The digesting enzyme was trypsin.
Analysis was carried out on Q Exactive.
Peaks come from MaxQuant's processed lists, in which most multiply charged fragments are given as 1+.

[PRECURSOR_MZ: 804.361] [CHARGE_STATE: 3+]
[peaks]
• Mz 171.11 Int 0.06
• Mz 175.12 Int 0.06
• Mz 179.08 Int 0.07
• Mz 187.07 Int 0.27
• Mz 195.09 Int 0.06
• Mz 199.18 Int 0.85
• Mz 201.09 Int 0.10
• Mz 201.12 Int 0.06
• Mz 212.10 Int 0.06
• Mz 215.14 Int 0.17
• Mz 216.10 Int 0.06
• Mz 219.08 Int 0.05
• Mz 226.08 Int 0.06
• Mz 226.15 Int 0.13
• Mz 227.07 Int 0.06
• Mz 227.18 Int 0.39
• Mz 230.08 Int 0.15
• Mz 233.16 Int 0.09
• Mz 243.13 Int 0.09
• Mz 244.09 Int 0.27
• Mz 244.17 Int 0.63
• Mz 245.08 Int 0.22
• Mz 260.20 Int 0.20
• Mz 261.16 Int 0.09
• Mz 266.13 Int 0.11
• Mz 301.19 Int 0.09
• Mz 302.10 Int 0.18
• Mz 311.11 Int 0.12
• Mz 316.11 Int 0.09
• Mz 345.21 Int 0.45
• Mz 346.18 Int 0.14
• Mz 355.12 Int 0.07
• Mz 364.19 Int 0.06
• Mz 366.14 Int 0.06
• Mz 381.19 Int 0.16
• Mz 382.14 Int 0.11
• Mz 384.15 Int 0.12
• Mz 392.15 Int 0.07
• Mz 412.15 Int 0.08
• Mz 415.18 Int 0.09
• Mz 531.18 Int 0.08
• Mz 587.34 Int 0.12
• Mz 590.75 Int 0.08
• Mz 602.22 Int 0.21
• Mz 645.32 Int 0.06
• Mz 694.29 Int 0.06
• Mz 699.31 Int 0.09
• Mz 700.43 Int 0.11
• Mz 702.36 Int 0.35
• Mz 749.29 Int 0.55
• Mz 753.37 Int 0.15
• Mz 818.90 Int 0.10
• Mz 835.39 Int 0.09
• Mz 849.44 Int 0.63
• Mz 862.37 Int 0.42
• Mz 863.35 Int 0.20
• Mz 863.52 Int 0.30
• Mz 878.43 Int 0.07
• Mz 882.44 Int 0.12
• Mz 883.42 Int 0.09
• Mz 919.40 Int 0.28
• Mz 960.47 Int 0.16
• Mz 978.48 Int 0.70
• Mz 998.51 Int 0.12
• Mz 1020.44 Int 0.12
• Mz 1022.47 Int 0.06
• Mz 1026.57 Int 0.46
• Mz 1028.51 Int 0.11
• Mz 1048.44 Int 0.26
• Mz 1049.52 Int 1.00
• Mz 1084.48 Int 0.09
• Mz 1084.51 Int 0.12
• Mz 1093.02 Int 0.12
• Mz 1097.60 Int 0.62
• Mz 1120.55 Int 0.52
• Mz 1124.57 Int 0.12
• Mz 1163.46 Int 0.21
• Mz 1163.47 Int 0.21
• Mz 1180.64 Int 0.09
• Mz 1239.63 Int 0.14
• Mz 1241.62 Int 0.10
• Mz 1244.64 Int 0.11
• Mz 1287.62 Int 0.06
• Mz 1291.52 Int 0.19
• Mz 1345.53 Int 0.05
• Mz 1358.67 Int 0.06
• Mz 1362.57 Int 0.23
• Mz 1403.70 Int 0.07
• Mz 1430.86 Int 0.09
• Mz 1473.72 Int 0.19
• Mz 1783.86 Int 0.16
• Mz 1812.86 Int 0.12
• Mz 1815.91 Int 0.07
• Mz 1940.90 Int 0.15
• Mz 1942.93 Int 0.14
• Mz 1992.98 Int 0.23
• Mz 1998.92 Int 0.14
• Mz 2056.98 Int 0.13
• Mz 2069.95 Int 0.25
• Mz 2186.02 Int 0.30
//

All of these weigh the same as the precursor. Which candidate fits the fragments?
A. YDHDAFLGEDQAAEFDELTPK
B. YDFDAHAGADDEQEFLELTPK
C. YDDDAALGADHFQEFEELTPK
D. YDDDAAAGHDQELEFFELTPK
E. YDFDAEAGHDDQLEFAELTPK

Selected: A, YDHDAFLGEDQAAEFDELTPK. Totals of matched b and y ions: 17 for A, 6 for B, 6 for C, 4 for D and 4 for E.

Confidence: confident
Peak assignments: 226.15 is y2-H2O, 244.17 is y2, 302.10 is internal-GED, 345.21 is y3, 366.14 is b6-H2O^2, 392.15 is internal-EFD, 415.18 is internal-LGED, 531.18 is b4, 587.34 is y5, 602.22 is b5, 702.36 is y6, 749.29 is b6, 849.44 is y7, 862.37 is b7, 919.40 is b8, 960.47 is y8-H2O, 978.48 is y8, 1020.44 is a9, 1048.44 is b9, 1049.52 is y9, 1120.55 is y10, 1163.46 is b10, 1291.52 is b11, 1345.53 is b12-NH3, 1362.57 is b12